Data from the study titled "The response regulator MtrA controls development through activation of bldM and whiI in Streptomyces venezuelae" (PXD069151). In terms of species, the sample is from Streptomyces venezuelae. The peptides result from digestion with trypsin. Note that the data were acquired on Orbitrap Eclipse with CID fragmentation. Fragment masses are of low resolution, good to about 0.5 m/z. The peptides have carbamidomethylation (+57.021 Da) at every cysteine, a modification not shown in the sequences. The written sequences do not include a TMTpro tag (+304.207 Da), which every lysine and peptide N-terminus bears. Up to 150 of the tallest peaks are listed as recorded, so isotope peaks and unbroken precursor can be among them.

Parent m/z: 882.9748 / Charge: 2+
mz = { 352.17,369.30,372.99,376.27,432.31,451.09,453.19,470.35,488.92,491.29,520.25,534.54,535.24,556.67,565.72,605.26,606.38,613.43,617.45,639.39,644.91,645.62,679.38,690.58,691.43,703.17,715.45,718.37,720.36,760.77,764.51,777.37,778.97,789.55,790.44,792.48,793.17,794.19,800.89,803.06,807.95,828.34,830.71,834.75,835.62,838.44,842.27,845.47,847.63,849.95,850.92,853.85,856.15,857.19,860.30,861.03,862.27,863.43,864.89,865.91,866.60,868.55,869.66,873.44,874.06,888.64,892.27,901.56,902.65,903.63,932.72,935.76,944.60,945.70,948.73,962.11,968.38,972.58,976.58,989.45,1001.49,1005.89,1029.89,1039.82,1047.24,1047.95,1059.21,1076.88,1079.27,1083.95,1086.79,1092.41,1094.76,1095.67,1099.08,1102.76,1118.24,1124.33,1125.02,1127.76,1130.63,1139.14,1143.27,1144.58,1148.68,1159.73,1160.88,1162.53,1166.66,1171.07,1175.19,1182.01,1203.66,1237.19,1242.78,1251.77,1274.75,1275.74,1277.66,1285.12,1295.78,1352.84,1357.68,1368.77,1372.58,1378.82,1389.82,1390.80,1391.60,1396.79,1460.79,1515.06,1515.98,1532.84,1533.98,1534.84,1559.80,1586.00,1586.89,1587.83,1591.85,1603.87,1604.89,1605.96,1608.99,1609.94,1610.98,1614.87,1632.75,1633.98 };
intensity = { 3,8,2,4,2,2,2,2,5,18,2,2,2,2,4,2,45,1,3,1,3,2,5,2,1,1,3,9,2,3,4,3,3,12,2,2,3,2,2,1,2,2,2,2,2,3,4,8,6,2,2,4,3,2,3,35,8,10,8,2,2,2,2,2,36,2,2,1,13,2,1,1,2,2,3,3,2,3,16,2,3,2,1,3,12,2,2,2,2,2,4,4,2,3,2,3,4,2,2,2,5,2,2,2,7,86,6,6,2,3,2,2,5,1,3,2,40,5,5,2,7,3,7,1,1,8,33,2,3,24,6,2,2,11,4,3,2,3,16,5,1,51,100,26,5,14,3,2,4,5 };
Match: ADDGTVLATFTPPR
Est. probability: 99%
Other possibilities: nothing close
Modifications: only the fixed ones | Monoisotopic mass: 1763.9379 Da | Mass error: -1.6 ppm | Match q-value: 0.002 | Protein's organism: Streptomyces venezuelae | Measured neutral mass: 1763.935 Da | Specificity: one end was not made by the enzyme
Fragment matches:
| m/z | ion |
|---|---|
| 352.17 | y3-NH3 |
| 369.30 | y3 |
| 376.27 | b1 |
| 470.35 | y4 |
| 491.29 | b2 |
| 606.38 | b3 |
| 617.45 | y5 |
| 718.37 | y6 |
| 764.51 | b5 |
| 789.55 | y7 |
| 790.44 | y7 13C |
| 835.62 | a6 |
| 845.47 | b6-H2O |
| 863.43 | b6 |
| 874.06 | p-H2O++ |
| 902.65 | y8 |
| 903.63 | y8 13C |
| 976.58 | b7 |
| 1102.76 | y10 |
| 1130.63 | b9-H2O |
| 1148.68 | b9 |
| 1159.73 | y11 |
| 1160.88 | y11 13C |
| 1274.75 | y12 |
| 1275.74 | y12 13C |
| 1277.66 | b10-H2O |
| 1295.78 | b10 |
| 1378.82 | b11-H2O |
| 1389.82 | y13 |
| 1390.80 | y13 13C |
| 1396.79 | b11 |